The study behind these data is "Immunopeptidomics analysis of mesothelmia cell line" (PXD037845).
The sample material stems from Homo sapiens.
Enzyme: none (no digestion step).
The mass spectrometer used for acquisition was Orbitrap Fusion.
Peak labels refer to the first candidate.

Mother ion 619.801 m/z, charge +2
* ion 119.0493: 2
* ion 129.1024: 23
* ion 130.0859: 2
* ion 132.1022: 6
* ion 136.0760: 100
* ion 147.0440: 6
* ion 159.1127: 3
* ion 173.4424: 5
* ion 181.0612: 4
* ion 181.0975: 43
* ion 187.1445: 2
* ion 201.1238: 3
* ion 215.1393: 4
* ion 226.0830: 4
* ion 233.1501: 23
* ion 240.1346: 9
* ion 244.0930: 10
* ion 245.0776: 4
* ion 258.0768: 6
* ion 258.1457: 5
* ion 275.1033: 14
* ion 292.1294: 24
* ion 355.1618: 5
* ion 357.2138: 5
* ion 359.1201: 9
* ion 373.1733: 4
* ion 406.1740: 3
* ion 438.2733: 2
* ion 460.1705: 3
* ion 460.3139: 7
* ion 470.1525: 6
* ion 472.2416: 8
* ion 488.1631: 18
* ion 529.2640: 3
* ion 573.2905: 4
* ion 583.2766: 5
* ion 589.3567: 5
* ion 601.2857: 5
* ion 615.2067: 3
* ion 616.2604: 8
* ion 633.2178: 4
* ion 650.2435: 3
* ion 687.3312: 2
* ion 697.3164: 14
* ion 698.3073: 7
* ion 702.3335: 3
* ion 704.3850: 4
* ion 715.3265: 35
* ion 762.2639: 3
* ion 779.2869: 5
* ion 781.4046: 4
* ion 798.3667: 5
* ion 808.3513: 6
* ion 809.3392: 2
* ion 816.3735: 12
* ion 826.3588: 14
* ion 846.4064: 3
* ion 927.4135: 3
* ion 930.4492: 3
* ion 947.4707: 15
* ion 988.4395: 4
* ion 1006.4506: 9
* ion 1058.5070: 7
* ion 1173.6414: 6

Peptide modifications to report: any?
No, none.

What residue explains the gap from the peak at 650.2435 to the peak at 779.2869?
Delta = 129.0434; match: glutamate (E) (residue mass 129.0426).

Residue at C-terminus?
Leucine or isoleucine (L/I).

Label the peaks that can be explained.
132.1022 → y1
233.1501 → y2
460.3139 → y4
589.3567 → y5
704.3850 → y6
947.4707 → y8
292.1294 → b2
406.1740 → b3
650.2435 → b5
779.2869 → b6
1006.4506 → b8
215.1393 → y2-H2O
930.4492 → y8-NH3
1058.5070 → y9-NH3
529.2640 → y9-H2O^2
275.1033 → b2-NH3
633.2178 → b5-NH3
762.2639 → b6-NH3
988.4395 → b8-H2O
201.1238 → int VT
226.0830 → int NE-H2O
240.1346 → int EK-H2O
244.0930 → int NE
245.0776 → int ED
258.1457 → int EK
355.1618 → int DEK-H2O
357.2138 → int EKV
359.1201 → int NED
373.1733 → int DEK
472.2416 → int DEKV
488.1631 → int NEDE
136.0760 → immonium Y

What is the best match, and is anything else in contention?
YQNEDEKVTL
ID confidence: secure
Alternatives: none